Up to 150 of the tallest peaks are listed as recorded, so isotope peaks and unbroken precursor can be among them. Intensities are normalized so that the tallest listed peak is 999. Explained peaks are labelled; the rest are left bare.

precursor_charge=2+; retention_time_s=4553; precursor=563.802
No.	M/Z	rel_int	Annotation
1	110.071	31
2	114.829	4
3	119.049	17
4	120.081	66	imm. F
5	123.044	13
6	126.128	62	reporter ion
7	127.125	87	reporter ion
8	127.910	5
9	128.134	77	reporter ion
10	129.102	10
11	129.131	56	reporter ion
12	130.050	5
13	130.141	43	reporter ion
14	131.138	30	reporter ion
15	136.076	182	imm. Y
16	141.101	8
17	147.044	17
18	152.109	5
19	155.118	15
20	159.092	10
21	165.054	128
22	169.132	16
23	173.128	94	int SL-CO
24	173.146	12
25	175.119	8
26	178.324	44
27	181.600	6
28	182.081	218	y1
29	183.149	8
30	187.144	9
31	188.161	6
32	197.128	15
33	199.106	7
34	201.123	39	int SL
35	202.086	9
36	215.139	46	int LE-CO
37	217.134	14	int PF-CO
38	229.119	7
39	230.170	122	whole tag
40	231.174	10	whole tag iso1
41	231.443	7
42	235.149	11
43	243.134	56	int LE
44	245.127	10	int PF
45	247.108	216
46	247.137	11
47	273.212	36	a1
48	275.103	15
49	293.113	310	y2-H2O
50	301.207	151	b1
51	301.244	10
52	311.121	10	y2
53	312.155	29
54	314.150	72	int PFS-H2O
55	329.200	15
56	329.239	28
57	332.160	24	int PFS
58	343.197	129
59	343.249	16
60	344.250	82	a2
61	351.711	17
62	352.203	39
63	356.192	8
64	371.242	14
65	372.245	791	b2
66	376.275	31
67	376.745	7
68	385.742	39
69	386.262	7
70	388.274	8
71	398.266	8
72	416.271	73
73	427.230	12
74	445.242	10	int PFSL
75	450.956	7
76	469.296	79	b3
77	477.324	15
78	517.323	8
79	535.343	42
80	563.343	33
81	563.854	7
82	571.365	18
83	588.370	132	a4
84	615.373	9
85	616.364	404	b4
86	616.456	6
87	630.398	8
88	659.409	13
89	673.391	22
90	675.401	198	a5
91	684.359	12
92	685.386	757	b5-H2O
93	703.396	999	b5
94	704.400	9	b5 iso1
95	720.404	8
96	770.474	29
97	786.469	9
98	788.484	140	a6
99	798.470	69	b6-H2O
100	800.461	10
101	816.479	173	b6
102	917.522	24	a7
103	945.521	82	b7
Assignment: [+229.1629]-AAPFSLEY
Confidence in the match: 99%
Modified residues: a TMT 6/10/11-plex tag on the N-terminus
Formula: C51[13C]4H80N9[15N]O15
Cleavages seen: 7 of 7
Neutral mass: 1125.589 Da
Termini: one end was not made by the enzyme
Residues whose order the peaks leave open: none

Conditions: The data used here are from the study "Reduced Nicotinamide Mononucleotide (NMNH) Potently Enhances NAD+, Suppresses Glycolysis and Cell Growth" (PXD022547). The sample material stems from Homo sapiens. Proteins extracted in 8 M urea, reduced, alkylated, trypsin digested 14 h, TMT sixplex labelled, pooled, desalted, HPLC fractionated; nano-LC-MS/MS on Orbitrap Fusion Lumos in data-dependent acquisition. Sample details: material: cultured cells. The peptides result from digestion with trypsin. Instrument: Orbitrap Fusion Lumos; fragmentation: HCD.